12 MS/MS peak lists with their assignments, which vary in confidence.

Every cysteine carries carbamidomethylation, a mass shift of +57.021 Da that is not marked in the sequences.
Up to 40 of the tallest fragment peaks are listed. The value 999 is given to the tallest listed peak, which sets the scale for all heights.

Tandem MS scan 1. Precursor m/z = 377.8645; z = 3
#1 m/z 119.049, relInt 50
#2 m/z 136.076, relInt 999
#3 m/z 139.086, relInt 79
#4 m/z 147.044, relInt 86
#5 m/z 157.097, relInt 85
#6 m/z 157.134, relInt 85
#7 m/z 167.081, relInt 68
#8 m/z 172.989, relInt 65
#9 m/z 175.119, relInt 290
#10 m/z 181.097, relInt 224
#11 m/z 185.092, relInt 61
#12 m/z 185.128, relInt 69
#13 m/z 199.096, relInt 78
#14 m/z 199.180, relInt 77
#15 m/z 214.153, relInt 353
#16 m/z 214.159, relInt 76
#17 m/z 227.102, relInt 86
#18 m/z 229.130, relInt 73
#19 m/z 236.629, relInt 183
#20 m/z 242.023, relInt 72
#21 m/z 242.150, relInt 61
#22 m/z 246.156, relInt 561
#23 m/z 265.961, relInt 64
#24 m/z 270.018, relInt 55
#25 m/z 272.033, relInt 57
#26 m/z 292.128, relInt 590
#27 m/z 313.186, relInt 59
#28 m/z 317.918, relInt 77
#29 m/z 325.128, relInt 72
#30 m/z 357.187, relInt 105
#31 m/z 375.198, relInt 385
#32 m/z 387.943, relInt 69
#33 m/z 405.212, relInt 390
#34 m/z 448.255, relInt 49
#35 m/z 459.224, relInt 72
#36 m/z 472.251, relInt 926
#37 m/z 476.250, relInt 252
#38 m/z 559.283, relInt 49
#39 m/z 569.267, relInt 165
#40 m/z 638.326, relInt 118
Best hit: YQLAPSPEAR
P(correct): 99%
Error: -0.3 ppm
Cleavages seen: 8 of 9
Assignments:
ion	m/z
immonium Y	136.076
int(PS-CO)	157.097
int(LA-CO)	157.134
int(PS-H2O)	167.081
y1	175.119
int(PS)	185.092
int(LA)	185.128
int(QL-CO)	214.153
int(PE)	227.102
y2-NH3	229.130
y4++	236.629
int(QL)	242.150
y2	246.156
b2	292.128
int(QLA)	313.186
y3-H2O	357.187
y3	375.198
b3	405.212
a4	448.255
b4-NH3	459.224
y4	472.251
b4	476.250
y5	559.283
y6-H2O	638.326

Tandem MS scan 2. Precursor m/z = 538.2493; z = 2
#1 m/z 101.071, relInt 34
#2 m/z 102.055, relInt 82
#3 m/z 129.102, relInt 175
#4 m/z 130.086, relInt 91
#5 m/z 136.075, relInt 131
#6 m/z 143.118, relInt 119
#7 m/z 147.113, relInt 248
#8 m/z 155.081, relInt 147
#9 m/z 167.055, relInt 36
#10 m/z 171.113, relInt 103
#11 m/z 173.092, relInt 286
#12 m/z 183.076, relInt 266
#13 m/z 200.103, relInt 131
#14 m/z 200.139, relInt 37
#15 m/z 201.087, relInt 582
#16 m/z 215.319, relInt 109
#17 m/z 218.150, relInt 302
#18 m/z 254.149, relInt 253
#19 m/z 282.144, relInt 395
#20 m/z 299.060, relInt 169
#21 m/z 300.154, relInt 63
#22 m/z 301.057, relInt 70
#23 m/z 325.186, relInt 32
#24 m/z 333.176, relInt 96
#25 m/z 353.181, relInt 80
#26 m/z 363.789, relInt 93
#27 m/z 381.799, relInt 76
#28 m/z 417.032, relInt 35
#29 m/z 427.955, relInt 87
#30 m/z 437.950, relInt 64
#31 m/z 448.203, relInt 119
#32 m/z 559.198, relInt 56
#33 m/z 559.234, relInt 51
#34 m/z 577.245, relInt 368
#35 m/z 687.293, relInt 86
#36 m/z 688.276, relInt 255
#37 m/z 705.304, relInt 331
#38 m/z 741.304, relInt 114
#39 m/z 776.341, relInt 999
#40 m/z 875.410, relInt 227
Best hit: EAVAQEDDAK
P(correct): 99%
Error: +1.0 ppm
Cleavages seen: 8 of 9
Assignments:
ion	m/z
immonium Q	101.071
a1	102.055
y1-H2O	129.102
y1-NH3	130.086
int(AV-CO)	143.118
y1	147.113
int(AV)	171.113
a2	173.092
b2-H2O	183.076
int(AQ)	200.103
y2-H2O	200.139
b2	201.087
y2	218.150
b3-H2O	282.144
b3	300.154
y3	333.176
b4-H2O	353.181
y4	448.203
y5-H2O	559.234
y5	577.245
y6-H2O	687.293
y6-NH3	688.276
y6	705.304
y7	776.341
y8	875.410

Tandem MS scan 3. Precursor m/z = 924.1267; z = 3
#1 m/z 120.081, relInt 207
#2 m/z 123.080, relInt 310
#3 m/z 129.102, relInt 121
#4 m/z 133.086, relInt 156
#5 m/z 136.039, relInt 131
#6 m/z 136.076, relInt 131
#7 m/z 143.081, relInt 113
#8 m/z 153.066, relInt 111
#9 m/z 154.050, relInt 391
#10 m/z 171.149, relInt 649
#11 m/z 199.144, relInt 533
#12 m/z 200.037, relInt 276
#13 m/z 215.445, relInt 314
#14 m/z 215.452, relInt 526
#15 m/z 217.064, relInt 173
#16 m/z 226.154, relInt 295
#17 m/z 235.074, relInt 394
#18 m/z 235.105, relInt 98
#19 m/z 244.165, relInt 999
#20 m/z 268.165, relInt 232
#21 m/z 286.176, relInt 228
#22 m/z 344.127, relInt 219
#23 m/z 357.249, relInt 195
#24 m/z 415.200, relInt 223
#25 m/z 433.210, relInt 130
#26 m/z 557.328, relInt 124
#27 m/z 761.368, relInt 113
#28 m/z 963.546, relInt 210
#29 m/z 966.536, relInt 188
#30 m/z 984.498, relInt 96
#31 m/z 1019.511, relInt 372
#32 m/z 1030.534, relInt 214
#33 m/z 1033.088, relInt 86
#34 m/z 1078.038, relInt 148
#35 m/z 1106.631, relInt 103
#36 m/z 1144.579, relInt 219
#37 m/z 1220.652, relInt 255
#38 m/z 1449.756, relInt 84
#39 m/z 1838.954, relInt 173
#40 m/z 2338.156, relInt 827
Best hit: VVSM(ox)PSWELFETQDAAYKESVLPK
P(correct): 90%
Error: +0.4 ppm
Cleavages seen: 10 of 23
Assignments:
ion	m/z
immonium F	120.081
y1-H2O	129.102
immonium Y	136.076
int(AA)	143.081
a2	171.149
b2	199.144
int(SM(ox)-H2O)	217.064
y2-H2O	226.154
int(SM(ox))	235.074
y2	244.165
b3-H2O	268.165
b3	286.176
y3	357.249
b4-H2O	415.200
b4	433.210
y8	963.546
y17++	984.498
y11	1220.652
y13	1449.756
y16	1838.954
y20	2338.156

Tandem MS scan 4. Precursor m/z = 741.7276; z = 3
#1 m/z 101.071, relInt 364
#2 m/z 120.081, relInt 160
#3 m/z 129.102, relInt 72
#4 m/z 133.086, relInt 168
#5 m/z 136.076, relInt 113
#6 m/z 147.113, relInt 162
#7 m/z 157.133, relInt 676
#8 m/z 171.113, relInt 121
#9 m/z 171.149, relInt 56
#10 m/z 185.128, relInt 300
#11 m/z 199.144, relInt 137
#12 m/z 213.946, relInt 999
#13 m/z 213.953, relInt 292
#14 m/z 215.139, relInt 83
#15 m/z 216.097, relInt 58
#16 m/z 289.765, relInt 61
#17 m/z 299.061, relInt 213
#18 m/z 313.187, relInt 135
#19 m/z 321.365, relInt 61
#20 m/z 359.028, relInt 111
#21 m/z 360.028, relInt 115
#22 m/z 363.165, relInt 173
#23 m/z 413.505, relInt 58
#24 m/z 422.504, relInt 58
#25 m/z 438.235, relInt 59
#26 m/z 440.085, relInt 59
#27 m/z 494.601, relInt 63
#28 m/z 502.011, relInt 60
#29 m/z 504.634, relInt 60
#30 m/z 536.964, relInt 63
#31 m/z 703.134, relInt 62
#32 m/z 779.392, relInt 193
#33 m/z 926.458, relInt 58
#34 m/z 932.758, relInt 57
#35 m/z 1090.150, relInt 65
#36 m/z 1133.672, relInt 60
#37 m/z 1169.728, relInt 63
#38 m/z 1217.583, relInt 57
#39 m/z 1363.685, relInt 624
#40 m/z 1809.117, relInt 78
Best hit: ALQYAVLTPPDKFPAATYEK
P(correct): 90%
Error: -0.6 ppm
Cleavages seen: 6 of 19
Assignments:
ion	m/z
immonium Q	101.071
immonium F	120.081
y1-H2O	129.102
immonium Y	136.076
y1	147.113
a2	157.133
b2	185.128
b3	313.187
int(QYA)	363.165
int(PPDK)	438.235
y7	779.392
y8	926.458
y12	1363.685

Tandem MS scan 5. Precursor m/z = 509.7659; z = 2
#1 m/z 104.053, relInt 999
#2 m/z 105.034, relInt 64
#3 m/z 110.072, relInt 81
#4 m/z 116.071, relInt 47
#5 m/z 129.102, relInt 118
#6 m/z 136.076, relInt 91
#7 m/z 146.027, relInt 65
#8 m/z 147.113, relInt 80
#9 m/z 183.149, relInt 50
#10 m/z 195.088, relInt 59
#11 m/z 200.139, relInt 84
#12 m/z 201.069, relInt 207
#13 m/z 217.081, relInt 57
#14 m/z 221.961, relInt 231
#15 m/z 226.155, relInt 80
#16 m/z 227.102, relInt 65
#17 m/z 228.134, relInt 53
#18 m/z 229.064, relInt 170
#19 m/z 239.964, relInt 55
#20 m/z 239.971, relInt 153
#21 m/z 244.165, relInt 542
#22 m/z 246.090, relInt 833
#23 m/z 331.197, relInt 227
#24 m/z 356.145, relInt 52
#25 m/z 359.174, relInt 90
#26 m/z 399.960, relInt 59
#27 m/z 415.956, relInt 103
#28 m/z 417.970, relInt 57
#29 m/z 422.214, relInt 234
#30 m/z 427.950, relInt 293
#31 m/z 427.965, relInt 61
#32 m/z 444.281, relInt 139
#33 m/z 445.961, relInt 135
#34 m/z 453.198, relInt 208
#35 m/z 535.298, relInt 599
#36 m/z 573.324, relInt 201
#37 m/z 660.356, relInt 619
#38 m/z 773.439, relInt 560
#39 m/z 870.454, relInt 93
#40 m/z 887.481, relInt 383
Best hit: MNLSELSPK
P(correct): 99%
Error: +0.8 ppm
Cleavages seen: 8 of 8
Assignments:
ion	m/z
immonium M	104.053
y1-H2O	129.102
y1	147.113
int(NL-CO)	200.139
int(SE)	217.081
y2-H2O	226.155
int(NL)	228.134
b2-NH3	229.064
y2	244.165
b2	246.090
y3	331.197
b3	359.174
y4	444.281
y5	573.324
y6	660.356
y7	773.439
y8-NH3	870.454
y8	887.481

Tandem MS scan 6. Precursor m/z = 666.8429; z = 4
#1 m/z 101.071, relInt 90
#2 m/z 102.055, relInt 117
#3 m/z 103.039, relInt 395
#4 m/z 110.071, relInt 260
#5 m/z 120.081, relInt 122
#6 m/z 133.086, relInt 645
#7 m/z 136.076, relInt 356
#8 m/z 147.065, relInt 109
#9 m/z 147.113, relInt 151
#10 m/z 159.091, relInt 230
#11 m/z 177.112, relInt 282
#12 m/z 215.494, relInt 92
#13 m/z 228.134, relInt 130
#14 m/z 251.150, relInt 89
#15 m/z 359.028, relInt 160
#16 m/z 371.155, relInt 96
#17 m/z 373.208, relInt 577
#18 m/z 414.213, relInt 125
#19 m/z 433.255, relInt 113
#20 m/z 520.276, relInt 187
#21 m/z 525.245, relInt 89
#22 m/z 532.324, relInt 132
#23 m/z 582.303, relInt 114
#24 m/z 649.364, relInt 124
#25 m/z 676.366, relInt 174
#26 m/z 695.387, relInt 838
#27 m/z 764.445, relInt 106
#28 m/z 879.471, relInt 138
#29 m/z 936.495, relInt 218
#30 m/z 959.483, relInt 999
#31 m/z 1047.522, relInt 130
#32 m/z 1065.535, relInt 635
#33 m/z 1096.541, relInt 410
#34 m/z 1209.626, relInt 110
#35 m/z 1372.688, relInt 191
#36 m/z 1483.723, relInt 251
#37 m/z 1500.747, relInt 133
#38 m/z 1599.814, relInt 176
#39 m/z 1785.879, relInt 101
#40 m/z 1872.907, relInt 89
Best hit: IYRVYPSGEVQYLHPADGVFPEK
P(correct): 99%
Error: +1.5 ppm
Cleavages seen: 16 of 22
Assignments:
ion	m/z
immonium Q	101.071
immonium E	102.055
immonium H	110.071
immonium F	120.081
immonium Y	136.076
y1	147.113
int(VQ)	228.134
int(LH)	251.150
int(PSGE)	371.155
y3	373.208
int(YLH)	414.213
b3	433.255
y4	520.276
b4	532.324
int(YRVY)	582.303
y6	676.366
b5	695.387
b7	879.471
b8	936.495
y9	959.483
b9-H2O	1047.522
b9	1065.535
y10	1096.541
y11	1209.626
y12	1372.688
y13-NH3	1483.723
y13	1500.747
y14	1599.814
y16	1785.879
y17	1872.907

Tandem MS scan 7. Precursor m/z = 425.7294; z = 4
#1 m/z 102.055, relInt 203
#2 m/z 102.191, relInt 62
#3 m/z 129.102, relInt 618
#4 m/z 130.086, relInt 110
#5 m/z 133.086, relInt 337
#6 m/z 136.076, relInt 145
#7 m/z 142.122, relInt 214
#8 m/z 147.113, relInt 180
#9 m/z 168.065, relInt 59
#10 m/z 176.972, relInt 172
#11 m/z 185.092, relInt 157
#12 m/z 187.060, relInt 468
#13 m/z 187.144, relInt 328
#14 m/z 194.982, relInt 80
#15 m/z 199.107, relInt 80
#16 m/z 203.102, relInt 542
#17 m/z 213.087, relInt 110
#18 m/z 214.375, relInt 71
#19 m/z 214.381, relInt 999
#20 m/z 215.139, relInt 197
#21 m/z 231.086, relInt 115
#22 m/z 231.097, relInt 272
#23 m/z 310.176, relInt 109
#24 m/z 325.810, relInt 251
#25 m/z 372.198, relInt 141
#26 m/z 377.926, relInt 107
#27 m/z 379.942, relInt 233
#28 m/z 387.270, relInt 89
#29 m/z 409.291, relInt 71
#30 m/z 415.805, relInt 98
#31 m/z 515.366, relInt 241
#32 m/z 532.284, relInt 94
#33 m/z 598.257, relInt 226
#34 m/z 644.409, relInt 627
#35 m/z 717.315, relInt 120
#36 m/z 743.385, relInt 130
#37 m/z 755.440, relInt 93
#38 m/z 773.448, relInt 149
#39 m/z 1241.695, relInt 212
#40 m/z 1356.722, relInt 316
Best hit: LTEDTRNPEEVRLK
P(correct): 99%
Error: -0.9 ppm
Cleavages seen: 7 of 13
Assignments:
ion	m/z
immonium E	102.055
y1-H2O	129.102
y1-NH3	130.086
y1	147.113
a2	187.144
b2	215.139
y12++++	372.198
y4	515.366
y5	644.409
y12++	743.385
y6-H2O	755.440
y6	773.448
y10	1241.695
y11	1356.722

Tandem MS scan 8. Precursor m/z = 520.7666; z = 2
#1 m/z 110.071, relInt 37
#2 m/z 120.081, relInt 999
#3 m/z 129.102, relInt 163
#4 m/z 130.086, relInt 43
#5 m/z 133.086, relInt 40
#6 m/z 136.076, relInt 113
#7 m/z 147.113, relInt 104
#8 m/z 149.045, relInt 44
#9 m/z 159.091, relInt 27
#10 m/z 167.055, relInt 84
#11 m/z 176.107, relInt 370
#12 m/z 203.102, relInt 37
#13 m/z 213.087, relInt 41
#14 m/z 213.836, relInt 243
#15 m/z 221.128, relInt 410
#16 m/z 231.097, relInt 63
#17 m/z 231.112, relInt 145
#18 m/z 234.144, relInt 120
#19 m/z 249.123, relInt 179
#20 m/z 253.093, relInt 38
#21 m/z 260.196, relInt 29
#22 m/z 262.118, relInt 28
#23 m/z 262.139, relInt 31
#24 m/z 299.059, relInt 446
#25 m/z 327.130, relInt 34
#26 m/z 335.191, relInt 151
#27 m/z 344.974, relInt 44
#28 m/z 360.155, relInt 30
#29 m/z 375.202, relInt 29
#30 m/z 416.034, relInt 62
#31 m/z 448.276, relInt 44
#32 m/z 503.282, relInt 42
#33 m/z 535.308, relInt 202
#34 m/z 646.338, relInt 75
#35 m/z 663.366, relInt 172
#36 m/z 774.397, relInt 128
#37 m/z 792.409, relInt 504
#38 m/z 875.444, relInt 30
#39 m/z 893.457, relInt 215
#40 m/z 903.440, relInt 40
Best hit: FTEQSLTSK
P(correct): 99%
Error: +0.1 ppm
Cleavages seen: 8 of 8
Assignments:
ion	m/z
immonium F	120.081
y1-H2O	129.102
y1-NH3	130.086
y1	147.113
int(TE-CO)	203.102
int(TE-H2O)	213.087
a2	221.128
int(TE)	231.097
b2-H2O	231.112
y2	234.144
b2	249.123
y3	335.191
b3-H2O	360.155
y4	448.276
y5	535.308
y6-NH3	646.338
y6	663.366
y7-H2O	774.397
y7	792.409
y8-H2O	875.444
y8	893.457

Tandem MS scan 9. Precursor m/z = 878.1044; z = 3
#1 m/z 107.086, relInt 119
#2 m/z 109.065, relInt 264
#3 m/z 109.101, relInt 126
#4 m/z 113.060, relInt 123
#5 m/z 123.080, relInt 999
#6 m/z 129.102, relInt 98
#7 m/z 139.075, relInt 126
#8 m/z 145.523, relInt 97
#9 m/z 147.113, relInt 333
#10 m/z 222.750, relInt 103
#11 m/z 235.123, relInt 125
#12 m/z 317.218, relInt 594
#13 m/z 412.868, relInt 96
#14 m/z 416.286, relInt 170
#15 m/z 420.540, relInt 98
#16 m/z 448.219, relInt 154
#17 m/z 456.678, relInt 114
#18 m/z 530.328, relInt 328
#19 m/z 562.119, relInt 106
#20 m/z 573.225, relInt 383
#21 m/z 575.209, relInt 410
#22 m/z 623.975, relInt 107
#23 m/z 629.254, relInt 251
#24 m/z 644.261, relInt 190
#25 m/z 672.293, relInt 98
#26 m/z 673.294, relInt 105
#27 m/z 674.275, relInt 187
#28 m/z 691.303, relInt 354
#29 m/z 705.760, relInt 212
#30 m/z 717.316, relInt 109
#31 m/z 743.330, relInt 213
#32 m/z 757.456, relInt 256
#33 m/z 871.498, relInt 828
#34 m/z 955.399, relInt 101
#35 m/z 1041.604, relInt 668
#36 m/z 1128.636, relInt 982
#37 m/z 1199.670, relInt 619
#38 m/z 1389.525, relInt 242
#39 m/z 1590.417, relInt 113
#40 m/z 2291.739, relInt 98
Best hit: QDSNFVVTNADGNAASGINNINVGLK
P(correct): 90%
Error: +0.9 ppm
Cleavages seen: 10 of 25
Assignments:
ion	m/z
y1-H2O	129.102
y1	147.113
y3	317.218
y4	416.286
int(SNFV)	448.219
y5	530.328
b5-NH3	575.209
b6-H2O	673.294
b6-NH3	674.275
b6	691.303
y7	757.456
y8	871.498
y10	1041.604
y11	1128.636
y12	1199.670

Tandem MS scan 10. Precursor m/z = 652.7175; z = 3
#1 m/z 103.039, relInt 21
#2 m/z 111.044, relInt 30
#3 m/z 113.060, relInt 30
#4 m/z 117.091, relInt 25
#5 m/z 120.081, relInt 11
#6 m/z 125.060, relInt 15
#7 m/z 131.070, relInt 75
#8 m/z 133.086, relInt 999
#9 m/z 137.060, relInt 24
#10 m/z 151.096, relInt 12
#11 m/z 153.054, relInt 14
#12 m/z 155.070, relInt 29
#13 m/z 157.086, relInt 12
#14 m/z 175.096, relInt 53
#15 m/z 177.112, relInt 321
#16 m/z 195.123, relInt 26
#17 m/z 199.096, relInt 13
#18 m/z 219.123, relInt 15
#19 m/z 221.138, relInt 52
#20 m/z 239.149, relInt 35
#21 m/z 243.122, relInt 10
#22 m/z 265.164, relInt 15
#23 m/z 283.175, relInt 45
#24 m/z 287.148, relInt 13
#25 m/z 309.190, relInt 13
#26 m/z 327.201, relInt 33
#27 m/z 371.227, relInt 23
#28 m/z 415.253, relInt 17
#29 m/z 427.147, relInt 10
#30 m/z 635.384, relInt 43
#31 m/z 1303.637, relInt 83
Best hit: LLLSTSGLTLLNGLLNEGK
P(correct): 60%
Assignments: -

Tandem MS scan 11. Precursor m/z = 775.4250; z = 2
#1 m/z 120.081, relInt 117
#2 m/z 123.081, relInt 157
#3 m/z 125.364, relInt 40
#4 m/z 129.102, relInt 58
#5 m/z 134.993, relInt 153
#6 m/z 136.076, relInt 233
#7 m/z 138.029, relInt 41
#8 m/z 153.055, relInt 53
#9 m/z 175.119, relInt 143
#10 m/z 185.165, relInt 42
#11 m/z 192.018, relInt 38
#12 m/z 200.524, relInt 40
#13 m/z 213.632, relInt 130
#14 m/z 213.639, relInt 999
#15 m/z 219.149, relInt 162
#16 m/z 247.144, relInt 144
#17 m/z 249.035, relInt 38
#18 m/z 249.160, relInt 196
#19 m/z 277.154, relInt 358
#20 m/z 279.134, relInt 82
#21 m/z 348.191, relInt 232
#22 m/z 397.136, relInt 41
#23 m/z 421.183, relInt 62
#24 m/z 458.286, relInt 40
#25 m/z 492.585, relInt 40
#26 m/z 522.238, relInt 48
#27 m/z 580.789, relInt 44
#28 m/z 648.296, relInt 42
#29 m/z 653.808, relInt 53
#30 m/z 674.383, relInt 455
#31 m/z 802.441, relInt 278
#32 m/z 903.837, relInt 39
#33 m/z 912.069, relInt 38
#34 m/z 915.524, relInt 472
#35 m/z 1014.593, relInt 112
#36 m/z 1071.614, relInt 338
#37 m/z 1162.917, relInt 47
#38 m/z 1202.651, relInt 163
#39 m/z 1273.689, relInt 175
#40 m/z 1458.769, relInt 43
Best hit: IYAMGVIQPLTSTR
P(correct): 99%
Error: +1.3 ppm
Cleavages seen: 8 of 13
Assignments:
ion	m/z
immonium Y	136.076
y1	175.119
a2	249.160
b2	277.154
b3	348.191
y6	674.383
y7	802.441
y8	915.524
y9	1014.593
y10	1071.614
y11	1202.651
y12	1273.689

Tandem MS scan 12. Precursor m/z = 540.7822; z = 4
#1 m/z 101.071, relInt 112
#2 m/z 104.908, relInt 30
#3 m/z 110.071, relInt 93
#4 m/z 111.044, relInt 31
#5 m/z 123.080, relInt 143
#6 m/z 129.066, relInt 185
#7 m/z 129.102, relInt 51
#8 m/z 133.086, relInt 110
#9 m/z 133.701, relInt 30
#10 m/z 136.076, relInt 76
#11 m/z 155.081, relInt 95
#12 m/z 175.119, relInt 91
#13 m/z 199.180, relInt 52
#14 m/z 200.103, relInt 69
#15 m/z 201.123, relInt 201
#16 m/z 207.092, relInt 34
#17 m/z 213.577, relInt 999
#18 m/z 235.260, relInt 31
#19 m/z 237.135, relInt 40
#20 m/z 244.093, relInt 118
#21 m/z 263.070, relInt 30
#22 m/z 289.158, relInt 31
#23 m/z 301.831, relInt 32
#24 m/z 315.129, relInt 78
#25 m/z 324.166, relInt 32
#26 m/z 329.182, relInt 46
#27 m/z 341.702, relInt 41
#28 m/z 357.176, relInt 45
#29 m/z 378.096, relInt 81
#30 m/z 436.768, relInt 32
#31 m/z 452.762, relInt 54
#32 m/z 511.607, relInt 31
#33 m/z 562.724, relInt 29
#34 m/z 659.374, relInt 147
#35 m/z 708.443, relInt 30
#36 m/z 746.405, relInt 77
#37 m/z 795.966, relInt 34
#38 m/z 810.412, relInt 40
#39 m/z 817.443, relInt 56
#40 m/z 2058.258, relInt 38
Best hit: AGADIISVHVEHNASPHLHR
P(correct): 90%
Error: +0.6 ppm
Cleavages seen: 8 of 19
Assignments:
ion	m/z
a2	101.071
immonium H	110.071
b2	129.066
y1	175.119
b3	200.103
int(GAD)	244.093
b4	315.129
int(SVH)	324.166
int(GADI)	357.176
y5	659.374
y6	746.405
y14++	810.412
y7	817.443

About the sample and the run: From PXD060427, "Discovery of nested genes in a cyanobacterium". Sample: Synechocystis sp. PCC 6803. Proteolysis was carried out with trypsin. Note that the instrument was Q Exactive HF. Charge deconvolution was applied to those fragments whose charge was readable.